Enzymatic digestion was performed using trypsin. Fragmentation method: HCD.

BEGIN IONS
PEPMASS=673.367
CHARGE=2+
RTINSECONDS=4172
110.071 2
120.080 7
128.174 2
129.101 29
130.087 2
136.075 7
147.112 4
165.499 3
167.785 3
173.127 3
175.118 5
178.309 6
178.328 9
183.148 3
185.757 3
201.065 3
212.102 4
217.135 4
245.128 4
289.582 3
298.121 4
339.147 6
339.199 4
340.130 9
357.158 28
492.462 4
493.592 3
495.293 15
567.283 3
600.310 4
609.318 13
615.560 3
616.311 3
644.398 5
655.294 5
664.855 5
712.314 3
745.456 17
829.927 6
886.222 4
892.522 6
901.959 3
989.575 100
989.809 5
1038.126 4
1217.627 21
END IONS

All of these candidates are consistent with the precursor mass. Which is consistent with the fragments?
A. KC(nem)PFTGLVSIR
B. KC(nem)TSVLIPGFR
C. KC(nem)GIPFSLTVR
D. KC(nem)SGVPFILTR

A fits best. Matched b and y ions stand at 9 for A, 6 for B, 6 for C and 6 for D.

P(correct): 99%
Annotated peaks:
y1 175.118
y6 644.398
y7 745.456
y8 892.522
y9 989.575
y9^2 495.293
y10 1217.627
y10^2 609.318
b2 357.158
y10-H2O^2 600.310
b2-H2O 339.147
b2-NH3 340.130
parent-NH3^2 664.855
internal PF-CO 217.135
internal PF 245.128
immonium F 120.080